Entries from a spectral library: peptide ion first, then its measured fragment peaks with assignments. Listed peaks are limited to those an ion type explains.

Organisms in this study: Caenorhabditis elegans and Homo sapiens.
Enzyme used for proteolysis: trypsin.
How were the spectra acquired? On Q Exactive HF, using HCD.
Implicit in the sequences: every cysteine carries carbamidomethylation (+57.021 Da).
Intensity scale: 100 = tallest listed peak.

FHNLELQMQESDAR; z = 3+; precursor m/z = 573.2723
120.08 21 imm. F
175.12 26 y1
200.14 8 internal-NL-CO
228.13 9 internal-NL
242.15 14 internal-LQ
246.16 100 y2
252.11 7 internal-HN
260.11 9 internal-QM
285.13 30 b2
321.16 6 b5^2+
344.16 9 y3-NH3
377.70 7 b6^2+
399.18 25 b3
448.21 25 y4
512.26 18 b4
577.26 45 y5
613.31 7 a5
641.30 50 b5
687.31 8 y6-H2O
688.29 21 y6-NH3
705.32 32 y6
754.39 21 b6
836.36 36 y7
882.44 13 b7
Certainty: 99%